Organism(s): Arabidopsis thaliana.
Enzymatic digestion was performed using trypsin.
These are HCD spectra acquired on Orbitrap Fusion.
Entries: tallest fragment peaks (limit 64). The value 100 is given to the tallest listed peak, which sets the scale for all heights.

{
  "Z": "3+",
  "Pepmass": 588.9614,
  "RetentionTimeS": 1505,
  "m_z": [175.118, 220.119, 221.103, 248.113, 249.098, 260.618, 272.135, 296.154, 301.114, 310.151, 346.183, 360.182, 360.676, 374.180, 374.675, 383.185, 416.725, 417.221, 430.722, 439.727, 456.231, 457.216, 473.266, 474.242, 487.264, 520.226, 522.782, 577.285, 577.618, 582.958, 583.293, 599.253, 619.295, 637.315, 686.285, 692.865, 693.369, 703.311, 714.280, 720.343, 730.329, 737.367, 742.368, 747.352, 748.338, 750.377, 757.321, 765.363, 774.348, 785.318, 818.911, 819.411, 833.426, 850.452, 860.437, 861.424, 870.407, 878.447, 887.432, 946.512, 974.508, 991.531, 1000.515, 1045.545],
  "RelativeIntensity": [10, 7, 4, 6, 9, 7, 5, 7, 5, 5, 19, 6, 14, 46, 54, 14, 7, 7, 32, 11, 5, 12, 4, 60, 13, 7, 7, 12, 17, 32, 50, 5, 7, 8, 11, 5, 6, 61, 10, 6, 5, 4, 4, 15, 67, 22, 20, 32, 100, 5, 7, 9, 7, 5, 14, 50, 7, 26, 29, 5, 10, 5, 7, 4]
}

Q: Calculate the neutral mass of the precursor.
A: 1763.862 Da, i.e. (m/z − 1.00728) × 3.

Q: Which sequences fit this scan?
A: QHDRVEIIANDQGNR (99%)

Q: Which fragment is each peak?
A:
mz,ion
175.118,y1+
248.113,b2-H2O+
249.098,b2-NH3+
260.618,b4-NH3++
272.135,y2-NH3+
301.114,internal AND
310.151,b5-NH3++
346.183,y3+
374.180,b6-H2O++
374.675,b6-NH3++
383.185,b6++
430.722,b7-H2O++
439.727,b7++
456.231,y4-H2O+
457.216,y4-NH3+
474.242,y4+
487.264,b8-H2O++
520.226,b4-NH3+
522.782,b9-H2O++
582.958,parent-H2O+++
583.293,parent-H2O+++ isotope
619.295,b5-NH3+
637.315,b11-H2O++
686.285,y6-NH3+
692.865,y12++
693.369,y12++ isotope
703.311,y6+
737.367,a6+
747.352,b6-H2O+
748.338,b6-NH3+
750.377,y13++
757.321,y7-NH3+
765.363,b6+
774.348,y7+
818.911,y14++
819.411,y14++ isotope
850.452,a7+
860.437,b7-H2O+
861.424,b7-NH3+
870.407,y8-NH3+
878.447,b7+
887.432,y8+
974.508,b8-NH3+
991.531,b8+
1000.515,y9+
1045.545,b9-NH3+

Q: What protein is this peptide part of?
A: Heat shock 70 kDa protein 3 (HSP70-3, O65719), residues 25 to 39; it is shared, with other genes numbering 9.

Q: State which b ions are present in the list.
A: b6, b7 and b8.

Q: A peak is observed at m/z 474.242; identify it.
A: The peak at m/z 474.242 comes from y4+, that is, the last 4 residues (QGNR), charge 1+.